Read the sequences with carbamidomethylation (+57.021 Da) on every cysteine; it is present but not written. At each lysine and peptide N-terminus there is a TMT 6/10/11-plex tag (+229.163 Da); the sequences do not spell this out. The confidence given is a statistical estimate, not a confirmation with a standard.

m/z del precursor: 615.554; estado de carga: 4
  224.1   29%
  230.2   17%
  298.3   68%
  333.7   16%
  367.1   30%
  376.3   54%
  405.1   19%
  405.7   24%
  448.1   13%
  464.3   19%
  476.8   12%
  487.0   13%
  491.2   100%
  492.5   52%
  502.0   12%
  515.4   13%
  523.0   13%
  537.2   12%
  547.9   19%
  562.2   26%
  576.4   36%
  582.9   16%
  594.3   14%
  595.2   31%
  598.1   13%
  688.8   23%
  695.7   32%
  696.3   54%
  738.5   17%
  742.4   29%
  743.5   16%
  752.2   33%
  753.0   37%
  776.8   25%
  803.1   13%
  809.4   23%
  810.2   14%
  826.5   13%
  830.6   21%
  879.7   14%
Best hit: unassigned
Observed mass: 2458.187 Da

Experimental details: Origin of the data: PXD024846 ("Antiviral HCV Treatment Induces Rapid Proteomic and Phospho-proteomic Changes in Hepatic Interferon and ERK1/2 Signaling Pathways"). Source species: Homo sapiens. Sample conditions: material: liver biopsy; clinical group: chronic hepatitis C virus infection; treatment: before and after direct-acting antiviral therapy mixed in TMT plex. Instrument = Orbitrap Fusion. Fragments were measured at unit resolution, so match them within 0.5 m/z.